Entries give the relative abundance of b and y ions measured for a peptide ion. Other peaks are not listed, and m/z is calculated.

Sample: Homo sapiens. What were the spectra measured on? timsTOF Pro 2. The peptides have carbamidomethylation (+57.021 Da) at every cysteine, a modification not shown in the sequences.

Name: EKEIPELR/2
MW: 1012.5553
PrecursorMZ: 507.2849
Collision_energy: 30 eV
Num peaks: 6
288.203 72 y2
387.187 35 b3
500.271 80 b4
514.298 100 y4
627.382 15 y5
756.425 18 y6

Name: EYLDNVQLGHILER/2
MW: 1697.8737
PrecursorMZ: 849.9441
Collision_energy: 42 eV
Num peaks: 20
293.113 27 b2
304.162 49 y2
406.197 48 b3
417.246 91 y3
521.224 38 b4
530.330 56 y4
635.267 82 b5
667.389 99 y5
724.410 91 y6
734.336 48 b6
837.494 61 y7
965.553 69 y8
975.478 34 b8
1064.621 49 y9
1169.559 47 b10
1178.664 37 y10
1282.643 26 b11
1293.691 34 y11
1406.775 43 y12
1524.769 100 b13

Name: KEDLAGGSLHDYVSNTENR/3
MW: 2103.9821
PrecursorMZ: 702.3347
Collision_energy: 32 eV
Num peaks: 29
373.172 62 b3
410.201 63 y7++
418.204 52 y3
504.759 93 b10++
519.252 45 y4
562.273 84 b11++
614.314 35 b6
617.776 54 y10++
633.295 24 y5
643.804 12 b12++
671.336 41 b7
693.338 35 b13++
717.834 14 y12++
720.327 51 y6
746.345 10 y13++
758.368 41 b8
774.856 95 y14++
810.374 43 y15++
819.396 24 y7
866.916 28 y16++
871.452 26 b9
924.430 55 y17++
982.459 68 y8
988.951 100 y18++
1097.486 55 y9
1123.538 65 b11
1234.545 9 y10
1347.629 20 y11
1434.661 9 y12

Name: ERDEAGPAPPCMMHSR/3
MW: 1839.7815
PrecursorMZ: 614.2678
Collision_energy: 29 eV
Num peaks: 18
329.643 35 b6++
378.170 86 b7++
399.210 25 y3
411.164 38 y6++
413.688 31 b8++
459.691 22 y7++
462.215 31 b9++
508.217 100 y8++
530.250 44 y4
620.773 6 y11++
658.279 40 b6
661.291 33 y5
755.332 24 b7
821.322 21 y6
826.369 32 b8
918.374 51 y7
1015.427 13 y8
1086.464 6 y9

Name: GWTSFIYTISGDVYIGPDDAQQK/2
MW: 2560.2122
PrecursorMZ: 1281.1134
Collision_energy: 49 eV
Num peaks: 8
432.188 16 b4
801.374 100 y7
855.404 64 b7
858.395 57 y8
971.479 87 y9
1134.543 23 y10
1492.691 16 y14
1605.776 39 y15

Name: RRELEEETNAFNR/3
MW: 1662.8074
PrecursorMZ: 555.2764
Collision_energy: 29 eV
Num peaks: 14
289.162 52 y2
407.214 58 b6++
442.252 23 b3
471.736 52 b7++
507.267 70 y4
522.259 32 b8++
579.281 30 b9++
614.799 100 b10++
621.310 71 y5
722.358 26 y6
745.355 26 b12++
980.443 47 y8
1109.486 25 y9
1222.570 12 y10

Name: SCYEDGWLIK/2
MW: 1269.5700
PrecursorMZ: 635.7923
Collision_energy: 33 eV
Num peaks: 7
248.070 69 b2
373.281 80 y3
411.133 13 b3
616.382 37 y5
731.409 46 y6
860.451 14 y7
1023.515 100 y8

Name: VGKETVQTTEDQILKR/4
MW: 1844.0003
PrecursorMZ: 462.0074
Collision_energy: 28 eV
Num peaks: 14
303.214 29 y2
371.708 30 b7++
386.737 40 y6++
416.298 78 y3
451.259 35 y7++
501.783 30 y8++
515.282 55 b5
529.382 61 y4
537.277 8 b10++
657.441 100 y5
772.468 47 y6
901.510 43 y7
1002.558 8 y8
1103.605 11 y9

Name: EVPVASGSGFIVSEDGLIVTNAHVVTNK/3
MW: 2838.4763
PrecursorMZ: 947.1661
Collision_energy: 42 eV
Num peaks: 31
326.171 22 b3
362.203 32 y3
425.239 18 b4
461.272 34 y4
492.267 75 y9++
496.277 34 b5
541.801 54 y10++
560.340 58 y5
598.343 71 y11++
640.330 23 b7
697.399 20 y6
768.436 29 y7
805.431 89 y15++
848.947 11 y16++
882.479 50 y8
898.481 45 y17++
955.023 23 y18++
983.527 10 y9
1057.068 36 y20++
1082.595 29 y10
1100.584 42 y21++
1129.095 40 y22++
1172.611 30 y23++
1190.113 40 b24++
1195.679 63 y11
1208.129 47 y24++
1257.664 45 y25++
1306.190 100 y26++
1308.763 25 y12
1609.854 19 y15
1696.886 22 y16